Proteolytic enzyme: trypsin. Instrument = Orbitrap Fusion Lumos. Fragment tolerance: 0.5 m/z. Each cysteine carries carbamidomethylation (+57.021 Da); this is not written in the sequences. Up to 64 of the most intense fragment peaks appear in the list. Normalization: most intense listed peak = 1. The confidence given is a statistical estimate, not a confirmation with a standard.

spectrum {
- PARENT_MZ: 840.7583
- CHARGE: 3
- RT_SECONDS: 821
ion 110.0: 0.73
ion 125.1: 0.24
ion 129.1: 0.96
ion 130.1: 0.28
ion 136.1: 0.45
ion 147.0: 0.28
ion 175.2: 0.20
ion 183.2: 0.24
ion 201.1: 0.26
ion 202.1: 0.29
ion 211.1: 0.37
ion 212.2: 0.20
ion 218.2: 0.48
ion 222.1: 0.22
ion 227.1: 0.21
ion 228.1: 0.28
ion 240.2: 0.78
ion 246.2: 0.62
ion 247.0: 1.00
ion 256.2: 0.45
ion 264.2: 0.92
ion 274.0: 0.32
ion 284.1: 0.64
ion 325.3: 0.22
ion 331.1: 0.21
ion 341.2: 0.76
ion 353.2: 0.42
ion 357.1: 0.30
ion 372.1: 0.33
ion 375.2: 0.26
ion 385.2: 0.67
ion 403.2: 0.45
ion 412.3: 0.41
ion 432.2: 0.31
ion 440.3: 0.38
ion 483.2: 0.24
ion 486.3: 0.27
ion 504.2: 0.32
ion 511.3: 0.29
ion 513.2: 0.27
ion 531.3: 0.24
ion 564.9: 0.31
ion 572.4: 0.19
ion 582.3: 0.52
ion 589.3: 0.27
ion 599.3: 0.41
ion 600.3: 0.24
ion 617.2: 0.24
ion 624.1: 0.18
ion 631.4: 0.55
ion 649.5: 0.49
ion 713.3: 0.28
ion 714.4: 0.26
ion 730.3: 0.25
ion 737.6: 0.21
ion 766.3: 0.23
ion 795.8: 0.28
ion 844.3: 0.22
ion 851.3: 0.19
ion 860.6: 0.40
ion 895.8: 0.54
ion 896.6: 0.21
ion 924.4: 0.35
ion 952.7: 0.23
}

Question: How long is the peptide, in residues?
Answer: It has 23 residues.

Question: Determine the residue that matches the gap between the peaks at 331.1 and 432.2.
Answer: That is a gap of 101.1, so it matches threonine (T) (residue mass 101.0).

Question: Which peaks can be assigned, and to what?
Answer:
mz,ion
147.0,y1
218.2,y2
331.1,y3
432.2,y4
631.4,y6
730.3,y7
531.3,y11^2
766.3,y15^2
511.3,y15^3
952.7,y18^2
240.2,b2
403.2,b3
202.1,b3^2
504.2,b4
617.2,b5
895.8,b16^2
129.1,y1-H2O
201.1,y2-NH3
222.1,b2-H2O
486.3,b4-H2O
375.2,a3
589.3,a5
110.0,immonium H
136.1,immonium Y

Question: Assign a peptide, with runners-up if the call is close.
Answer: (pyro)-QKYTLPLYHAMMGGSEVAQTLAK
Match confidence: high, 99%
Other candidates: none close

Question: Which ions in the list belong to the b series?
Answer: b2, b3, b4, b5 and b16.

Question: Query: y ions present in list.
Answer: y1, y2, y3, y4, y6, y7, y11, y15 and y18.

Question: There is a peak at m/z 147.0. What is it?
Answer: The annotation at m/z 147.0 is y1, which stands for the last residue (K), charge 1+.

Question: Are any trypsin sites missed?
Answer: 1, C-terminal to K2.